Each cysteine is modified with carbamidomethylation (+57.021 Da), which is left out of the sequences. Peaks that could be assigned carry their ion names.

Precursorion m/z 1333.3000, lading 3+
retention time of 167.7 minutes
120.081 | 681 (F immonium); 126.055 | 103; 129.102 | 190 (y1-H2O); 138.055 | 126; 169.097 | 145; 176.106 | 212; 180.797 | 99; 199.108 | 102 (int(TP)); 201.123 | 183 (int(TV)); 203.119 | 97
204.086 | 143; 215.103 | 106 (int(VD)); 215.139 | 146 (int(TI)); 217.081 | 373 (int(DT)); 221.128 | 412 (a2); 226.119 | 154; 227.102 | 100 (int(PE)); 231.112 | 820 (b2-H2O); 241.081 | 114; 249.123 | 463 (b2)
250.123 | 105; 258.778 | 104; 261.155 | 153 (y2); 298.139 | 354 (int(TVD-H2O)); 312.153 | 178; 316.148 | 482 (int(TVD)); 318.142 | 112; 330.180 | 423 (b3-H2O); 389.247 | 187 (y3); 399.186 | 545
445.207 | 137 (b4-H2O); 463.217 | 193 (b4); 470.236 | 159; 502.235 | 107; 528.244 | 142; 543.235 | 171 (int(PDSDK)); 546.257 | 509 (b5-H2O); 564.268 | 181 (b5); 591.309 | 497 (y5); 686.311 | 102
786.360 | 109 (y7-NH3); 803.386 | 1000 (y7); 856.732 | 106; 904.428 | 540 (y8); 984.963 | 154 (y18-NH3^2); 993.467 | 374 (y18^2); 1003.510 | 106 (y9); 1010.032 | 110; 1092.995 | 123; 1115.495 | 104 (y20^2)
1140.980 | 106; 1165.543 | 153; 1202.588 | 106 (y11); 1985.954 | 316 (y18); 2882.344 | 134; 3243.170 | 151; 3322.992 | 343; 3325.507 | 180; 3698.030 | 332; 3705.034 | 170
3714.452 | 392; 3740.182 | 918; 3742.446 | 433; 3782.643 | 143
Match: FTVDTISAGQGDVMVFVEDPEGNKEEAQVTPDSDKNK with an M+1 precursor, probability 90%
Modifications: none
Explained intensity: 60%
Cleavages seen: 12 of 36
From protein: Filamin-B (FLNB, O75369)
Location: 277-313
Measured neutral mass: 3996.878 Da (M+1 peak)
Residues whose order the peaks leave open: F1-T2, V3-D4, I6-V17, E18-D19, P20-E26, A27-Q28, P31-D32, S33-D34, N36-K37

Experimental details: The sample was obtained from Homo sapiens. The sample: strain: HUVEC (primary human umbilical vein endothelial cells); material: endothelial cells; treatment: interleukin 1-beta; extract: nuclear protein fraction; method: label-free DDA, Q Exactive. Digestion: trypsin. Precursor fragmentation: HCD.